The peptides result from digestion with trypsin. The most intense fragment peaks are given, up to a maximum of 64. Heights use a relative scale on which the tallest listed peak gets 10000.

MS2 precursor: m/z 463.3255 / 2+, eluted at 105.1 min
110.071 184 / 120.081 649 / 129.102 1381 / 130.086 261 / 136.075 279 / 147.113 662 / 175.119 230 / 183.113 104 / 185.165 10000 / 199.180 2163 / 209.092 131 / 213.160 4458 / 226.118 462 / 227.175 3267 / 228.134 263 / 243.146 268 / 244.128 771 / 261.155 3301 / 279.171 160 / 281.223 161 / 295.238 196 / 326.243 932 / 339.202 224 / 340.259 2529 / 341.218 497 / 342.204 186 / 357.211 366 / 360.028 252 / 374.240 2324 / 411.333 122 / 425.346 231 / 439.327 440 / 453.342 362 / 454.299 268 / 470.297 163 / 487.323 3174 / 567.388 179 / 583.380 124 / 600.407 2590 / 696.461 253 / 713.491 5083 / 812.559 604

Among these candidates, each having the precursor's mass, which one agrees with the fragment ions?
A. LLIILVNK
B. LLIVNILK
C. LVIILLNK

Best fit: C
b and y ion matches: 6 for A, 6 for B and 10 for C.

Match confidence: 0.99
Peaks accounted for: y1-18 = 129.102, y1-17 = 130.086, y1 = 147.113, a2 = 185.165, int II-28 = 199.180, b2 = 213.160, int II = 227.175, int LN = 228.134, y2-18 = 243.146, y2-17 = 244.128, y2 = 261.155, b3 = 326.243, int IIL = 340.259, int LLN = 341.218, y3-17 = 357.211, y3 = 374.240, a4 = 411.333, b4 = 439.327, int IILL = 453.342, int ILLN = 454.299, y4-17 = 470.297, y4 = 487.323, y5-17 = 583.380, y5 = 600.407, y6-17 = 696.461, y6 = 713.491, y7 = 812.559